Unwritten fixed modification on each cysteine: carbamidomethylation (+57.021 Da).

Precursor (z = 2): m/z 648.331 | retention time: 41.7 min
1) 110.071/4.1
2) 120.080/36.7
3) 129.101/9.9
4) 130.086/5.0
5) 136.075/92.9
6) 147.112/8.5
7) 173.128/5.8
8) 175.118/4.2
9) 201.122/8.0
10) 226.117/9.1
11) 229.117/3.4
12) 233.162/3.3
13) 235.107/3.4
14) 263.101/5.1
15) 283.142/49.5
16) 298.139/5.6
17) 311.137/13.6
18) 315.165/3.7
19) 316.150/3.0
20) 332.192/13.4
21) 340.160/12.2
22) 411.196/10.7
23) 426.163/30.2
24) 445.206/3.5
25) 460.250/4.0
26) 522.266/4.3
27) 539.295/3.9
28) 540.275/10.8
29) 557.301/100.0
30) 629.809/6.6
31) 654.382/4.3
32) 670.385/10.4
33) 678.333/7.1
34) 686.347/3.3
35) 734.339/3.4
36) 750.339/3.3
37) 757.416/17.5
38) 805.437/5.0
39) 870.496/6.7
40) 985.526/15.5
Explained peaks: 120.08 is imm. F, 129.10 is y1-H2O+, 130.09 is y1-NH3+, 136.08 is imm. Y, 147.11 is y1+, 201.12 is y2-NH3+, 226.12 is internal PQ, 229.12 is internal DL, 235.11 is internal FD-CO, 263.10 is internal FD, 283.14 is a2+, 298.14 is internal DLS-H2O, 311.14 is b2+, 315.17 is y3-NH3+, 316.15 is internal DLS, 332.19 is y3+, 340.16 is internal PQN, 411.20 is internal PQNA, 426.16 is b3+, 460.25 is y4+, 540.28 is y5-NH3+, 557.30 is y5+, 670.39 is y6+, 757.42 is y7+, 870.50 is y8+, 985.53 is y9+
Hits:
#1 YFDLSIPQNAK, 0.99
Elemental formula: C60H90N14O18
Explained intensity: 89%
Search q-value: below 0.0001
Stretches of unproven order: Y1-F2, N9-A10

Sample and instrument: Proteins were proteolysed with trypsin. Which instrument and fragmentation? Orbitrap Exploris 480 and HCD.